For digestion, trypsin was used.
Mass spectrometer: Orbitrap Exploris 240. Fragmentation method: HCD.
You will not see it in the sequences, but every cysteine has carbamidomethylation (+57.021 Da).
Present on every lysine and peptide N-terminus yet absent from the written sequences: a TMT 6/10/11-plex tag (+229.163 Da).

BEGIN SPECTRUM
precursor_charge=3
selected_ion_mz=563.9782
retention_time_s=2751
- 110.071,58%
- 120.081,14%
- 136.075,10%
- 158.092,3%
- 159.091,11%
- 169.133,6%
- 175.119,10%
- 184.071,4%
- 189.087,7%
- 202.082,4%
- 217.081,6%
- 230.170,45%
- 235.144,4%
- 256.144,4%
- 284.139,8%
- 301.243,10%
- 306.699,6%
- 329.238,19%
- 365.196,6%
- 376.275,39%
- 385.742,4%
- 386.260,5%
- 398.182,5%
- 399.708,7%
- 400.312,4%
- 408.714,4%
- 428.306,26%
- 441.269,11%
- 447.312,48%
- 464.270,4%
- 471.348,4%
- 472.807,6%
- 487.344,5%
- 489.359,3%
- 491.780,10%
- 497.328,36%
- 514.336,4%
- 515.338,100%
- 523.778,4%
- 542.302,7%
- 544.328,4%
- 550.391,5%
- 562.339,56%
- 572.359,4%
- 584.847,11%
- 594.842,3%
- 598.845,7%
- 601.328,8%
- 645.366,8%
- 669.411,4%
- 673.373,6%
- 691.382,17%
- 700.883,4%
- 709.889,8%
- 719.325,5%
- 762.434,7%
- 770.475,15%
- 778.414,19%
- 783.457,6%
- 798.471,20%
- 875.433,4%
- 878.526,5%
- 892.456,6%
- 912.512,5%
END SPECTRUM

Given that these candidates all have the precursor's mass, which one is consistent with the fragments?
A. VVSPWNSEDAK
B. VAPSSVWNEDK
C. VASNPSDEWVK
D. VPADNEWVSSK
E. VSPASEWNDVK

A.

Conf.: 99%
Explained peaks:
m/z 159.09: imm(W)
m/z 184.07: internal NS-18
m/z 189.09: internal SE-28
m/z 202.08: internal NS
m/z 217.08: internal SE
m/z 230.17: intact tag
m/z 256.14: internal PW-28
m/z 284.14: internal PW
m/z 301.24: a1
m/z 329.24: b1
m/z 376.28: y1
m/z 398.18: internal PWN
m/z 400.31: a2
m/z 428.31: b2
m/z 447.31: y2
m/z 487.34: a3
m/z 497.33: b3-18
m/z 515.34: b3
m/z 544.33: y3-18
m/z 562.34: y3
m/z 673.37: y4-18
m/z 691.38: y4
m/z 770.48: a5
m/z 778.41: y5
m/z 798.47: b5
m/z 875.43: y6-17
m/z 892.46: y6
m/z 912.51: b6